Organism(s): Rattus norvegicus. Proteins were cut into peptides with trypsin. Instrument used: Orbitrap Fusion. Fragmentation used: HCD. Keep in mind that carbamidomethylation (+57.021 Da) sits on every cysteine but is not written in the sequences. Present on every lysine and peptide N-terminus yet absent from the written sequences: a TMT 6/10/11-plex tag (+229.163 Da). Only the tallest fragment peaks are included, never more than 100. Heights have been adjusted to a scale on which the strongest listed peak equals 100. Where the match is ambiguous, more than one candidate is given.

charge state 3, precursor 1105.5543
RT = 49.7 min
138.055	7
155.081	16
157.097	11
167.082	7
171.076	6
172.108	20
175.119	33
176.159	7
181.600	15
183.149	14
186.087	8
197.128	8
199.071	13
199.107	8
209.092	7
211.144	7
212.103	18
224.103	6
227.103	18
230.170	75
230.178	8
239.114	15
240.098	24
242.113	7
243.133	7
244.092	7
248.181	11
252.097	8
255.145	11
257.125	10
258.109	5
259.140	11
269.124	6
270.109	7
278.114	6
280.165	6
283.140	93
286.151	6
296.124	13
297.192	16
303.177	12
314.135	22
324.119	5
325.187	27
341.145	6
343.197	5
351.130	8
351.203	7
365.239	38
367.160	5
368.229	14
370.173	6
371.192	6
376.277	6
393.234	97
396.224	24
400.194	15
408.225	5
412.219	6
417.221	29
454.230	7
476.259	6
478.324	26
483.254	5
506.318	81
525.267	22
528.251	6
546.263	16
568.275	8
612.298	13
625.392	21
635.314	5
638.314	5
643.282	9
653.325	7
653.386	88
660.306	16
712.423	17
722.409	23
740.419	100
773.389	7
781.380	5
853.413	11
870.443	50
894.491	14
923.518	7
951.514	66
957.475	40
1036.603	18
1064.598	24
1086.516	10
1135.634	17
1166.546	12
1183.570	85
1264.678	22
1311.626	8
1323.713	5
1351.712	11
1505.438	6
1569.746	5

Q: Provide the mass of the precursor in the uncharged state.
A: The value is 3313.641 Da, the product of (m/z − 1.00728) and 3.

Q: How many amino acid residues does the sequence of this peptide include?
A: 28 residues in total.

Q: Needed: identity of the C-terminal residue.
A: R = arginine.

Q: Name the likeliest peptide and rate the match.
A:
- YIFSPGGLAESPGQLEQQPESPLNENQR, almost certain, 99%

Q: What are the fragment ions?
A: 175.119 y1; 303.177 y2; 417.221 y3; 546.263 y4; 660.306 y5; 773.389 y6; 870.443 y7; 957.475 y8; 1086.516 y9; 1183.570 y10; 1311.626 y11; 393.234 b1; 506.318 b2; 653.386 b3; 740.419 b4; 894.491 b6; 951.514 b7; 1064.598 b8; 1135.634 b9; 1264.678 b10; 1351.712 b11; 286.151 y2-NH3; 400.194 y3-NH3; 528.251 y4-H2O; 643.282 y5-NH3; 853.413 y7-NH3; 1166.546 y10-NH3; 722.409 b4-H2O; 365.239 a1; 478.324 a2; 625.392 a3; 712.423 a4; 923.518 a7; 1036.603 a8; 1323.713 a11; 155.081 internal-PG; 183.149 internal-PL-CO; 186.087 internal-GQ; 199.107 internal-PE-CO; 209.092 internal-PE-H2O; 211.144 internal-PL; 212.103 internal-PGG; 224.103 internal-SPG-H2O; 227.103 internal-PE; 240.098 internal-EQ-H2O; 242.113 internal-SPG; 243.133 internal-LE; 244.092 internal-NE; 257.125 internal-QQ; 258.109 internal-EQ; 283.140 internal-PGQ; 296.124 internal-ESP-H2O; 314.135 internal-ESP; 325.187 internal-PLN; 370.173 internal-SPGQ; 371.192 internal-QLE; 396.224 internal-PGQL; 412.219 internal-SPLN; 454.230 internal-PLNE; 525.267 internal-PGQLE; 568.275 internal-PLNEN; 638.314 internal-PESPLN; 653.325 internal-PGQLEQ; 230.170 cleaved tag

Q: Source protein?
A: Tyrosine-protein kinase receptor TYRO3 (Tyro3, P55146), residues 839 to 866.

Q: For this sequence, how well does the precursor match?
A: The calculated m/z is 1105.5545, so the error is -0.2 ppm.

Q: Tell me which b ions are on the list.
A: b1, b2, b3, b4, b6, b7, b8, b9, b10 and b11.